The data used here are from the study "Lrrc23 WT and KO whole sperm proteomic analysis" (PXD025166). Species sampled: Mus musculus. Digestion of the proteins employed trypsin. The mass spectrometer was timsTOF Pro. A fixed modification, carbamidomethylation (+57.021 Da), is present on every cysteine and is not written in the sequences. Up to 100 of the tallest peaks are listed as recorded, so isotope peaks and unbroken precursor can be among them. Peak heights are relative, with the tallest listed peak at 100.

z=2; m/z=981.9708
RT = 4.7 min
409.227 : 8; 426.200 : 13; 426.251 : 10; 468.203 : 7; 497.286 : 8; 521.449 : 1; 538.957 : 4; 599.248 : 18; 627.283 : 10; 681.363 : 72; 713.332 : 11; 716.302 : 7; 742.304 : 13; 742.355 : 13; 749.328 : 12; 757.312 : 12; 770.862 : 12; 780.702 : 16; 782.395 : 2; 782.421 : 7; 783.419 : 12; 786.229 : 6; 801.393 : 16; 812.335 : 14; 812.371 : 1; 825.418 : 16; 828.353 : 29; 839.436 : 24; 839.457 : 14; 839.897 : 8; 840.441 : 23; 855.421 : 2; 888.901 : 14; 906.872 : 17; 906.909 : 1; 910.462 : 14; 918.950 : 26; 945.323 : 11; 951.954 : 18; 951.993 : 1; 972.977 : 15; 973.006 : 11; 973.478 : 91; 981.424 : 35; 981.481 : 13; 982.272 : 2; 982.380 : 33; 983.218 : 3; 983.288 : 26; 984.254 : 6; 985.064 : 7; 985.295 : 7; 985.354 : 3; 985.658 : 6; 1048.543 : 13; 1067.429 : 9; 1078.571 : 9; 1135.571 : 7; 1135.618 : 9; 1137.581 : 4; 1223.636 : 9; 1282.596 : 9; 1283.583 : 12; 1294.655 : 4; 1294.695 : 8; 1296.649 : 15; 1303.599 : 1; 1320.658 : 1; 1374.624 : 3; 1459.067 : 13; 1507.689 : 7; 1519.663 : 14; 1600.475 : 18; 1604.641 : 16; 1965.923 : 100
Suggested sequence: AGGGAGGGGGAASGPAAGTPSAPGPR
Certainty: 0.90
Molecular formula: C79H127N29O30
Theoretical neutral mass: 1961.9304 Da
Explained intensity: 35%
Cleavages seen: 10 of 25
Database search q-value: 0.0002
Protein: Y box protein 2 (Ybx2, B2RUF0)
Position in protein: 40-65
Precursor neutral mass: 1961.927 Da
Order taken from the database: A1-A5, A11-S13, P15-A16, P20-S21, P23-R26
Interpreted peaks: 409.227 y4-NH3+ | 426.251 y4+ | 497.286 y5+ | 599.248 b10+ | 681.363 y7+ | 782.421 y8+ | 825.418 y21++ | 828.353 b13+ | 839.436 y9+ | 840.441 y9+ isotope | 910.462 y10+ | 972.977 precursor-H2O++ | 973.478 precursor-NH3++ | 1078.571 y12+ | 1135.571 y13+ | 1282.596 b19+ | 1519.663 b22-H2O+